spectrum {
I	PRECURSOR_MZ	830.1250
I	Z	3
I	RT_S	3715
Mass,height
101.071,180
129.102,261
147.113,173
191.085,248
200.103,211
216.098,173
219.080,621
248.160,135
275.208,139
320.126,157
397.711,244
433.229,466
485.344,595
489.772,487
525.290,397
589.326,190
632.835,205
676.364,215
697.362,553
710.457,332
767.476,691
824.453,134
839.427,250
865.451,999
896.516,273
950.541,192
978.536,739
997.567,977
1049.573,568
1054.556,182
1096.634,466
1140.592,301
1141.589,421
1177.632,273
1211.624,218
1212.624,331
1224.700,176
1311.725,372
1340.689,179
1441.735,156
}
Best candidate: SPRPTSAPAIAQSQVTEGPGAPIKK
Estimated probability: 0.99
Mods: none
Molecular formula: C108H182N32O35
Calculated mass: 2487.3445 Da
Mass error: +3.5 ppm
Bonds covered: 15 of 24
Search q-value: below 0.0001
Species: Mus musculus
Observed mass: 2487.353 Da
Order taken from the database: S1-A7, P19-A21, P22-I23
Ion assignments:
ion	m/z
imm. Q	101.071
y1-H2O	129.102
y1	147.113
internal-AQ	200.103
internal-QS	216.098
y2	275.208
b8^2+	397.711
b9^2+	433.229
y4	485.344
b10^2+	489.772
b11^2+	525.290
b13^2+	632.835
b7	697.362
y7	710.457
y8	767.476
precursor-NH3^3+	824.453
b9	865.451
y9	896.516
a10	950.541
b10	978.536
y10	997.567
b11	1049.573
y11	1096.634
b12	1177.632
y12	1224.700
y13	1311.725
Probably co-isolated: M(ox)ATQASTLYSNNITK/2 at m/z 829.91, with b2 219.080, y2 248.160, b3 320.126, y5 589.326, y6 676.364, y7 839.427, y10 1140.592, y11 1211.624

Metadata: Organism of origin: Mus musculus. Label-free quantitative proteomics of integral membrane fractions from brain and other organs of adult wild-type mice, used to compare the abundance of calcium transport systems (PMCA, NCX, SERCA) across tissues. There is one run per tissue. Conditions of this sample: genotype: wild type; material: lung; extract: integral membrane fraction (carbonate-extracted); time: adult. Enzyme: trypsin.